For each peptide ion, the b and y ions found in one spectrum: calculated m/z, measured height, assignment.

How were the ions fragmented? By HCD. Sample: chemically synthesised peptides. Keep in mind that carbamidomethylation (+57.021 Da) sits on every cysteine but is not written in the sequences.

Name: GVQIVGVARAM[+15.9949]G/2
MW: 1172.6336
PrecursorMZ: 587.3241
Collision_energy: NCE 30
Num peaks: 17
157.097 160 b2
223.075 30 y2
285.156 879 b3
294.112 30 y3
388.708 20 y8++
398.240 320 b4
450.213 60 y4
497.308 70 b5
521.250 200 y5
554.330 30 b6
620.318 110 y6
677.340 999 y7
776.408 679 y8
880.536 30 b9
889.492 270 y9
951.573 10 b10
1017.551 30 y10

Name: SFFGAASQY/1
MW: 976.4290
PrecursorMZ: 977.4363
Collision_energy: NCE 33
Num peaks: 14
182.081 57 y1
235.108 905 b2
310.140 622 y2
382.176 377 b3
397.172 584 y3
439.198 754 b4
468.209 170 y4
510.235 999 b5
539.246 57 y5
581.272 603 b6
596.267 132 y6
668.304 189 b7
743.336 151 y7
796.362 38 b8

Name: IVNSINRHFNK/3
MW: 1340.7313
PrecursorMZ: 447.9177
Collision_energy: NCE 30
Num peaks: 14
147.113 110 y1
213.160 150 b2
261.156 190 y2
408.224 100 y3
464.759 80 y7++
508.275 200 y8++
545.283 40 y4
565.297 999 y9++
614.831 669 y10++
701.384 30 y5
815.427 180 y6
928.511 50 y7
1015.543 60 y8
1129.586 10 y9

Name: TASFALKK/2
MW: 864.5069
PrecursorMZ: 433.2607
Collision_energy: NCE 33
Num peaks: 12
147.113 183 y1
173.092 616 b2
260.124 67 b3
275.208 400 y2
303.702 50 y5++
347.218 100 y6++
382.737 83 y7++
388.292 183 y3
459.329 333 y4
606.397 250 y5
693.429 999 y6
764.466 233 y7

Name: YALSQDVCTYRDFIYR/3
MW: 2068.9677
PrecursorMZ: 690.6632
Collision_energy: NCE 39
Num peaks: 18
175.119 852 y1
235.108 999 b2
338.182 176 y2
348.192 29 b3
451.266 88 y3
516.767 59 y7++
567.291 88 y8++
598.335 735 y4
647.306 176 y9++
696.840 735 y10++
713.362 176 y5
754.354 264 y11++
810.362 88 b13++
818.383 176 y12++
861.899 588 y13++
918.441 294 y14++
953.959 206 y15++
1357.620 59 b11

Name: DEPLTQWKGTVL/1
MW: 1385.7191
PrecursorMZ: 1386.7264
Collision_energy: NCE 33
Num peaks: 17
231.170 20 y2
245.077 130 b2
342.130 380 b3
455.214 280 b4
517.334 999 y5
556.261 330 b5
684.320 350 b6
703.414 629 y6
831.472 110 y7
870.399 509 b7
932.520 150 y8
998.494 30 b8
1055.516 240 b9
1142.657 290 y10
1156.563 250 b10
1255.632 150 b11
1271.699 60 y11

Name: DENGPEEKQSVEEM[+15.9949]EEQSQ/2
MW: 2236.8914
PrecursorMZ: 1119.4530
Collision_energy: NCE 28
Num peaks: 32
147.076 500 y1
234.108 999 y2
245.077 160 b2
359.120 90 b3
362.167 689 y3
416.141 210 b4
491.210 200 y4
620.252 180 y5
642.237 100 b6
671.792 60 b12++
736.313 100 b13++
767.288 270 y6
771.279 210 b7
809.831 140 b14++
874.352 210 b15++
896.330 180 y7
899.374 160 b8
911.886 280 y15++
938.873 290 b16++
940.397 260 y16++
997.418 120 y17++
1002.902 180 b17++
1025.373 210 y8
1027.433 460 b9
1046.418 260 b18++
1114.465 270 b10
1211.473 40 y10
1213.533 619 b11
1339.532 40 y11
1342.576 310 b12
1467.627 50 y12
1471.618 110 b13

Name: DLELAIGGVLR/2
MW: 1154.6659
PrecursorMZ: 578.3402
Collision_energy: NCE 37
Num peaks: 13
175.119 190 y1
229.118 759 b2
288.203 51 y2
358.161 569 b3
387.271 25 y3
444.293 152 y4
471.245 114 b4
501.314 860 y5
542.282 63 b5
614.398 708 y6
685.436 999 y7
798.520 557 y8
927.562 316 y9

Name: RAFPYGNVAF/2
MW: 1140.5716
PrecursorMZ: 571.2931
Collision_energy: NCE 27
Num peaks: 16
166.086 360 y1
228.146 10 b2
237.123 310 y2
318.169 20 b5++
346.679 30 b6++
375.214 130 b3
403.701 210 b7++
453.235 320 b8++
472.267 10 b4
488.754 30 b9++
635.330 130 b5
692.352 120 b6
767.372 40 y7
806.394 999 b7
905.463 559 b8
976.500 310 b9

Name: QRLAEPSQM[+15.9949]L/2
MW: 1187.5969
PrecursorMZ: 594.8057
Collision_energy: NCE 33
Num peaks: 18
132.102 20 y1
279.137 290 y2
285.167 70 b2
299.669 20 b5++
348.195 50 b6++
391.711 40 b7++
398.251 30 b3
407.196 30 y3
455.741 70 b8++
469.288 160 b4
494.228 20 y4
529.258 90 b9++
591.281 200 y5
598.331 999 b5
695.383 50 b6
782.416 220 b7
910.474 400 b8
1057.510 40 b9

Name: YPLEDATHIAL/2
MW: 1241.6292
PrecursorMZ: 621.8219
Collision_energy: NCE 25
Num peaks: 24
132.102 50 y1
203.139 100 y2
261.123 150 b2
316.223 60 y3
374.207 70 b3
453.282 40 y4
464.214 939 b8++
491.764 30 y9++
503.250 80 b4
520.756 809 b9++
540.290 709 y10++
554.330 30 y5
556.275 999 b10++
618.277 30 b5
625.367 40 y6
689.314 10 b6
740.394 120 y7
790.362 50 b7
869.436 160 y8
927.421 360 b8
982.520 240 y9
1040.505 80 b9
1079.573 70 y10
1111.542 30 b10

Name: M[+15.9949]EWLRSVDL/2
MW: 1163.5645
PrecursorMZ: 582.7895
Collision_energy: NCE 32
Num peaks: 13
132.102 380 y1
247.129 340 y2
277.085 270 b2
366.679 80 b5++
410.195 140 b6++
463.165 220 b3
589.330 360 y5
702.414 739 y6
819.382 140 b6
888.494 999 y7
918.450 170 b7
1017.536 250 y8
1033.477 130 b8

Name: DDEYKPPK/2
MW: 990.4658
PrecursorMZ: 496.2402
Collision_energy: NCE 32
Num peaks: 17
147.113 100 y1
231.061 400 b2
244.166 200 y2
316.692 10 y5++
341.218 999 y3
360.104 290 b3
374.661 10 b6++
381.213 40 y6++
438.727 150 y7++
469.313 170 y4
523.167 80 b4
632.377 200 y5
651.262 20 b5
748.315 80 b6
761.419 180 y6
845.368 20 b7
876.446 50 y7